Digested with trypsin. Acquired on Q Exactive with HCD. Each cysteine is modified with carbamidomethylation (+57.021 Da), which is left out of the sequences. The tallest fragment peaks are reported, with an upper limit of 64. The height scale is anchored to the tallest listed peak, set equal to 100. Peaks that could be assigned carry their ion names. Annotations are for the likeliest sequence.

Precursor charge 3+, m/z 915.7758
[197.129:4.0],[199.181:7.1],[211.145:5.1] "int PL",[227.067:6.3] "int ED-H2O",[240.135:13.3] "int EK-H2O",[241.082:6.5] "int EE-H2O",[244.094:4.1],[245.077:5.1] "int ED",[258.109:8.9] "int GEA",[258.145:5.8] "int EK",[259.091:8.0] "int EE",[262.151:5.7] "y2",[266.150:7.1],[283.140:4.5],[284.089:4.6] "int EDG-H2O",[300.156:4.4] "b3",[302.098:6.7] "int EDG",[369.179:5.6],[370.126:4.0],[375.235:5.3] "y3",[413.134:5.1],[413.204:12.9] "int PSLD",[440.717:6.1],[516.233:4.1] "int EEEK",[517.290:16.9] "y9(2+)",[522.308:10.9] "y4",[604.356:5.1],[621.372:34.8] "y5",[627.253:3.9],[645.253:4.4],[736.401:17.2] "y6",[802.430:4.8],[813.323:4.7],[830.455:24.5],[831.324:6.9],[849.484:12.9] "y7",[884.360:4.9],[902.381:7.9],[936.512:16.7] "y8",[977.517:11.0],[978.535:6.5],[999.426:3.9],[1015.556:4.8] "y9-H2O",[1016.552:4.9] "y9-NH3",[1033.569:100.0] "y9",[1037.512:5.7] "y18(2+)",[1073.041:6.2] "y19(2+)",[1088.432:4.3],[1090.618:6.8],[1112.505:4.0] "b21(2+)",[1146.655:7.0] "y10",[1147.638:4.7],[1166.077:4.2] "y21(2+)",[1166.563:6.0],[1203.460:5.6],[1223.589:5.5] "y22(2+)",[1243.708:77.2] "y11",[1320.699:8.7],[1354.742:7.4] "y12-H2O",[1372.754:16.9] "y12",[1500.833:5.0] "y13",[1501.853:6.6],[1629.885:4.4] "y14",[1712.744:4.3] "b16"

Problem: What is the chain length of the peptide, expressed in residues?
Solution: It contains 25 residues.

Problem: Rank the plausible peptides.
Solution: GLEDGEAGEEEEKEPLPSLDVFLSR
Confidence: 99%
Could also be: none found

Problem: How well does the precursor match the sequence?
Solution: With a calculated m/z of 915.7749, the error comes to +1.0 ppm.

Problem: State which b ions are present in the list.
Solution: b3, b16 and b21.

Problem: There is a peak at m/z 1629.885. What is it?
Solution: The ion y14 gives the peak at m/z 1629.885; it corresponds to the last 14 residues (EKEPLPSLDVFLSR), charge 1+.

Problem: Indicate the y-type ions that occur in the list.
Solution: y2, y3, y4, y5, y6, y7, y8, y9, y10, y11, y12, y13, y14, y18, y19, y21 and y22.